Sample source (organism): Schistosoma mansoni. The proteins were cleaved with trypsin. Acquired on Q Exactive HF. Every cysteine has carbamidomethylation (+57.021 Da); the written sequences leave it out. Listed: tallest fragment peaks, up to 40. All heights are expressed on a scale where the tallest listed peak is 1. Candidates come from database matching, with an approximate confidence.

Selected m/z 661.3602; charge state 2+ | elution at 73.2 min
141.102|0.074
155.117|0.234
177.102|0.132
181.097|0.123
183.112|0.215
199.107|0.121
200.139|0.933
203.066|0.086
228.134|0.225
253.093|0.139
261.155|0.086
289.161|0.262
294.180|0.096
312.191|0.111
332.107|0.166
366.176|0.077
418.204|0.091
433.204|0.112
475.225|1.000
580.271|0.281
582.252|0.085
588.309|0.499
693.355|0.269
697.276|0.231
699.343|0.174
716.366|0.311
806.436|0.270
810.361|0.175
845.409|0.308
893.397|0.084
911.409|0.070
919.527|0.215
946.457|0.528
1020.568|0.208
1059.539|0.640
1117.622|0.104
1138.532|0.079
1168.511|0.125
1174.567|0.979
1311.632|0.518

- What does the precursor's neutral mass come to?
  1320.706 Da, calculated as (m/z − 1.00728) × 2.

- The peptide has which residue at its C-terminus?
  It is lysine (K).

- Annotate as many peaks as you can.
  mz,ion
177.102,a(2)
261.155,y(2)
433.204,y(4)
580.271,y(5)
693.355,y(6)
806.436,y(7)
919.527,y(8)
1020.568,y(9)
1117.622,y(10)

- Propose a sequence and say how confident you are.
  GFPTILIFGDNK 99%
Another precursor seems to contribute: NLSDEIHDLTEQLGEGGR (3+, m/z 661.65): b(2) 228.134, y(3) 289.161, y(4) 418.204, y(5) 475.225, y(6) 588.309, y(7) 716.366, y(8) 845.409, y(9) 946.457, y(10) 1059.539, b(10) 1138.532, y(11) 1174.567, y(12) 1311.632